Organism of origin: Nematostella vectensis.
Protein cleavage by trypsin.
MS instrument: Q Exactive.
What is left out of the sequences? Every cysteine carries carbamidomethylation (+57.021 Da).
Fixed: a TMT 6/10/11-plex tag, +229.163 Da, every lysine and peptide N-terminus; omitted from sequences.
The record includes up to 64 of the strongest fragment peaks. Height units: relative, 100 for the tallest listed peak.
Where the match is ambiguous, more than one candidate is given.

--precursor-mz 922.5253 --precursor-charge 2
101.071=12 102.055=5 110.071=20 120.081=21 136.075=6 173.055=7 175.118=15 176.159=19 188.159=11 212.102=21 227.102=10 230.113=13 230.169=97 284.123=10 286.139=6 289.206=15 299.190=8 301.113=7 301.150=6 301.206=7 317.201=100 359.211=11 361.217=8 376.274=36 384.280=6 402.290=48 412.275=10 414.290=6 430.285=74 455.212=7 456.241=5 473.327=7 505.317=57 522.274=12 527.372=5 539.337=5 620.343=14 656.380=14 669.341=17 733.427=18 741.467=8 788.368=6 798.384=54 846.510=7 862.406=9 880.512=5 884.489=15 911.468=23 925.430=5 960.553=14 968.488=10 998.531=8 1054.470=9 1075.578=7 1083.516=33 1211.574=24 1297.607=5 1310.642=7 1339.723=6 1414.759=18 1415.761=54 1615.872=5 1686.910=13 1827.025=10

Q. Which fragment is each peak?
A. 102.055: immonium E, 227.102: internal-PE, 230.169: cleaved tag, 289.206: a1+, 317.201: b1+, 376.274: y1+, 402.290: a2+, 412.275: b2-H2O+, 430.285: b2+, 455.212: internal-PELD, 456.241: internal-LDNI, 505.317: y2+, 620.343: y3+, 656.380: b4+, 733.427: y4+, 846.510: y5+, 884.489: b6+, 960.553: y6+, 998.531: b7+, 1075.578: y7+, 1339.723: b10+, 1414.759: y10+

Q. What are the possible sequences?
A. SIPELDNILDEK [confident, 99%]

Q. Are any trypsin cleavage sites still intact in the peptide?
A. Missed cleavages: none.

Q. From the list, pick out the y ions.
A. y1, y2, y3, y4, y5, y6, y7 and y10.